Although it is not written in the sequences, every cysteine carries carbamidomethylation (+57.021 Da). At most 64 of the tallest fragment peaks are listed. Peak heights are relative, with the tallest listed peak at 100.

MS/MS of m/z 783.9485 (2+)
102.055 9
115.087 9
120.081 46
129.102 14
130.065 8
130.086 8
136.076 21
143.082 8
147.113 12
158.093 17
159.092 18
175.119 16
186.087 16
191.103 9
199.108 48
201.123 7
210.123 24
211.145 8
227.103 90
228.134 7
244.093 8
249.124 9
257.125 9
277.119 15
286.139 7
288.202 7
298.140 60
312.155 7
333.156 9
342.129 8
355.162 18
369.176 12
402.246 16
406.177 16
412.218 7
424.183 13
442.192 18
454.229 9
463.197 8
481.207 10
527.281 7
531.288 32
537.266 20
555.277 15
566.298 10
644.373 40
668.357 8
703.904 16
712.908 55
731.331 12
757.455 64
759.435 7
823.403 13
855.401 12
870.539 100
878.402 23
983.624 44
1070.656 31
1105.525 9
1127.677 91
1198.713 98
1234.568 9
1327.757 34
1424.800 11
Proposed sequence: AAPEAGSIILLENLR
Probability correct: 0.99
Next best: none in contention
Mods: none; Formula: C69H119N19O22; Calculated monoisotopic mass: 1565.8777 Da; Error: +3.0 ppm; Backbone bonds with an ion: 13 of 14; From protein: Phosphoglycerate kinase (LOC116299999, A0A6P8IBD6); Protein positions: 107-121; Precursor neutral mass: 1565.882 Da; Stretches of unproven order: none
Peaks accounted for: y1 = 175.119 | y2 = 288.202 | y3 = 402.246 | y4 = 531.288 | y5 = 644.373 | y6 = 757.455 | y7 = 870.539 | y8 = 983.624 | y9 = 1070.656 | y10 = 1127.677 | y11 = 1198.713 | y12 = 1327.757 | y13 = 1424.800 | y13++ = 712.908 | b2 = 143.082 | b4 = 369.176 | y1-NH3 = 158.093 | y13-H2O++ = 703.904 | a2 = 115.087 | int(PE-CO) = 199.108 | int(SI) = 201.123 | int(PE) = 227.103 | int(NL) = 228.134 | int(EN) = 244.093 | int(APE) = 298.140 | int(PEAG) = 355.162 | int(PEAGS) = 442.192 | int(PEAGSI) = 555.277 | imm. E = 102.055

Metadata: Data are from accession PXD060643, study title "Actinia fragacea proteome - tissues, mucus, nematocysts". Organism of origin: Actinia fragacea. Sample details: extract: SDT buffer protein extract, trypsin digest. Protease: trypsin. Instrument and fragmentation method: Q Exactive HF, HCD.